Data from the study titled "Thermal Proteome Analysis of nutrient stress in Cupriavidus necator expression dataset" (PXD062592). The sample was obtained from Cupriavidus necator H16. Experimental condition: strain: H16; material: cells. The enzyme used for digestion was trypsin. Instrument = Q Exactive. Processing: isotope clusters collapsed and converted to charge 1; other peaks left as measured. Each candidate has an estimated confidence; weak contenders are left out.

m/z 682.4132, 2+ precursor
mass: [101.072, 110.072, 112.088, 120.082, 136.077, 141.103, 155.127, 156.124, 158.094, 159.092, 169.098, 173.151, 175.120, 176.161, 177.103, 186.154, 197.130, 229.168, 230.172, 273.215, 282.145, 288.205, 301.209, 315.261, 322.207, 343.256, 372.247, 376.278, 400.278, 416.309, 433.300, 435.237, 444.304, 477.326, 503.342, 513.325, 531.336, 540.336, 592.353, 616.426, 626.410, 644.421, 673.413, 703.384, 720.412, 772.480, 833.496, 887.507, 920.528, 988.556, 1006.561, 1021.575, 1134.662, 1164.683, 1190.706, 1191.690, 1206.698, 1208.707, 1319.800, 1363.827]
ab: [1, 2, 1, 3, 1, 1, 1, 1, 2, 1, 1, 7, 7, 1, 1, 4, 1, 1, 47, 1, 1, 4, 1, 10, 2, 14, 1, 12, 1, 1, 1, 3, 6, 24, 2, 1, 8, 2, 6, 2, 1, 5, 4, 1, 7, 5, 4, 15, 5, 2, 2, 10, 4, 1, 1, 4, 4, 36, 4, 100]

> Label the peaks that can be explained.
376.28: y1 +K(tmt), 477.33: y2 +T, 592.35: y3 +D, 720.41: y4 +Q, 833.50: y5 +L, 920.53: y6 +S, 1021.58: y7 +T, 343.26: b1 +(tmt)-L, 444.30: b2 +T, 531.34: b3 +S, 644.42: b4 +L, 772.48: b5 +Q, 887.51: b6 +D, 988.56: b7 +T, 703.38: y4-17, 513.33: b3-18, 626.41: b4-18, 315.26: a1, 416.31: a2, 503.34: a3, 616.43: a4, 673.41: precursor-18^2, 1363.83: precursor, 101.07: imm(Q), 230.17: cleaved tag

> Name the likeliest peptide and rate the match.
1. (tmt)-LTSLQDTK(tmt) (confidence 0.99)

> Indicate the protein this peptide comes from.
Universal stress protein (H16_B2238, Q0JZ04), residues 49 to 56.

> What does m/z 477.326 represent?
The signal at m/z 477.326 is annotated y2: the last 2 residues (TK), charge 1+.

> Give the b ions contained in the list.
b1, b2, b3, b4, b5, b6 and b7.